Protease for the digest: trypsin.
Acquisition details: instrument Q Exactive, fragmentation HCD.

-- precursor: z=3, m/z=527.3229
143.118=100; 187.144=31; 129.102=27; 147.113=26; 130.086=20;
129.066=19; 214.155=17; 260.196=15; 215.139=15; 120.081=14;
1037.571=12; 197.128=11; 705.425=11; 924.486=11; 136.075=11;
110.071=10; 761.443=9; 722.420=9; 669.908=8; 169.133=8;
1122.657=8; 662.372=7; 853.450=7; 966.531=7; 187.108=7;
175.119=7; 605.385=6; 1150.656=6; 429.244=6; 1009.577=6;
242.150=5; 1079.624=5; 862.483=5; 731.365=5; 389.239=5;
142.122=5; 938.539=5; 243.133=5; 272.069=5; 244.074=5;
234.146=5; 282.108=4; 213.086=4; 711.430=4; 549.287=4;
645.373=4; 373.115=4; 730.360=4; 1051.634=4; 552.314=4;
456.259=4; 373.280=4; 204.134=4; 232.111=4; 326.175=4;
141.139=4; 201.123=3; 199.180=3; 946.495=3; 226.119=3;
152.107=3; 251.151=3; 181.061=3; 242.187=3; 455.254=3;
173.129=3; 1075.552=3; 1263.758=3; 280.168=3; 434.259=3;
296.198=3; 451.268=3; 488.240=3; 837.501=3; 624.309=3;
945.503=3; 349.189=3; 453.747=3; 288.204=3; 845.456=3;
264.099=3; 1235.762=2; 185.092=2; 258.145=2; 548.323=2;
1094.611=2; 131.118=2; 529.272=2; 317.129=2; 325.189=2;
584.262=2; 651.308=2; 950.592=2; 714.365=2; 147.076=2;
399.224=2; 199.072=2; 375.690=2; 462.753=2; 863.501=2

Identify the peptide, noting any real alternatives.
(cam)-IAEVRPQVSGIILK
Confidence: 85%
Alternative assignments: none found

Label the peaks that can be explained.
  143.118 a1
  187.144 y3²⁺
  129.102 y1-H2O
  147.113 y1
  130.086 y1-NH3
  214.155 a2
  260.196 y2
  1037.571 b9
  705.425 y13²⁺
  669.908 y12²⁺
  605.385 y11²⁺
  1009.577 a9
  242.150 b2
  456.259 int(AEVR)
  373.280 y3
  242.187 y2-H2O
  258.145 int(SGI)
  325.189 int(PQV)

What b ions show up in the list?
b2 and b9.